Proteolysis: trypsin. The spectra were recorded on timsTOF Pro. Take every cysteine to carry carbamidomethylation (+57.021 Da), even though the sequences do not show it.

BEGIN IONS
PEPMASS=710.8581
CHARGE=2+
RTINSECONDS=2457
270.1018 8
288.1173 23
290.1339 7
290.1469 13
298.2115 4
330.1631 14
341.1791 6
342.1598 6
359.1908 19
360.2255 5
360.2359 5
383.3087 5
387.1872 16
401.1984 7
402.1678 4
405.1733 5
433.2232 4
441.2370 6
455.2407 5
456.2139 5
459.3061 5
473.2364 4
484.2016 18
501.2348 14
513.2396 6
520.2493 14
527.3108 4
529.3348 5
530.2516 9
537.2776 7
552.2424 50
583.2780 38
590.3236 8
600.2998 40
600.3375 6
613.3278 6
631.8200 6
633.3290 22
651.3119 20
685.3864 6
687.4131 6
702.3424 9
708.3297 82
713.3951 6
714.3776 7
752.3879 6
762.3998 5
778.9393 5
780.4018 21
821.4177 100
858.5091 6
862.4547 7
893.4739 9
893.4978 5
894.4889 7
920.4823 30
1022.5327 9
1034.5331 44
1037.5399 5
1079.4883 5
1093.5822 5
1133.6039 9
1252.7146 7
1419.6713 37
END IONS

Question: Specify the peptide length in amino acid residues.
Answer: Residues: 13.

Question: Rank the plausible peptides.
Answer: TGEVNVLGVFDDR (prob. 0.99)

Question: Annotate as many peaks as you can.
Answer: 821.4177 -> y7, 708.3297 -> y6, 552.2424 -> y4, 1034.5331 -> y9, 600.2998 -> b6, 583.2780 -> b6-NH3, 920.4823 -> y8, 288.1173 -> b3, 651.3119 -> y5, 359.1908 -> a4, 484.2016 -> b5-NH3, 387.1872 -> b4, 501.2348 -> b5, 290.1469 -> y2, 702.3424 -> parent-NH3^2, 1133.6039 -> y10, 713.3951 -> b7, 631.8200 -> y11^2, 685.3864 -> a7, 752.3879 -> b8-H2O, 405.1733 -> y3, 473.2364 -> a5

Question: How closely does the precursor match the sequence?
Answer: With a calculated m/z of 710.8570, the error comes to +1.6 ppm.

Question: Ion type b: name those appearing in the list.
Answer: b3, b4, b5, b6 and b7.

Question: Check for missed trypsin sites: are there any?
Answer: No, none.

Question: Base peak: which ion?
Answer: Ion y7 is the peak at m/z 821.4177: the last 7 residues (LGVFDDR), charge 1+.